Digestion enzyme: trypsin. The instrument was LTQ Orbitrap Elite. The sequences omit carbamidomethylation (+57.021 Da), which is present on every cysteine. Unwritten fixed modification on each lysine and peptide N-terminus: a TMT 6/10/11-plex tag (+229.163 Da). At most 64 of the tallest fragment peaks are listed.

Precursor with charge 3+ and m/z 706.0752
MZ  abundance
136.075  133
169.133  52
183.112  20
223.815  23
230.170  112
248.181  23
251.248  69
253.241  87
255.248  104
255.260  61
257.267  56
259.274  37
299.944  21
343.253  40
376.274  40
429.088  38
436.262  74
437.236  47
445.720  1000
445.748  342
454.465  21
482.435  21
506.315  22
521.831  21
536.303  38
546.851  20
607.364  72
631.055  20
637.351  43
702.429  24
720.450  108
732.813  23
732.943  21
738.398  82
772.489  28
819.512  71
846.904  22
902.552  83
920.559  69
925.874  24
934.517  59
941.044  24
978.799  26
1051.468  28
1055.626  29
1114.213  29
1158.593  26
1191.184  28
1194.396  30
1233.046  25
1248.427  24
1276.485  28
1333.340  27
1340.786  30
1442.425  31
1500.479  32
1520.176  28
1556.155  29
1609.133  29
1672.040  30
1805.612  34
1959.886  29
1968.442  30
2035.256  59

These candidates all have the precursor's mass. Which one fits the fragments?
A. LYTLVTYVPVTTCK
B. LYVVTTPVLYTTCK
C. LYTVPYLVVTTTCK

A, LYTLVTYVPVTTCK. Matched b and y ions: 11 for A, 6 for B and 7 for C.

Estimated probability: 0.99
Peak identities:
376.274: y1
536.303: y2
637.351: y3
738.398: y4
934.517: y6
343.253: b1
506.315: b2
607.364: b3
720.450: b4
819.512: b5
920.559: b6
702.429: b4-H2O
902.552: b6-H2O
136.075: imm Y
230.170: whole tag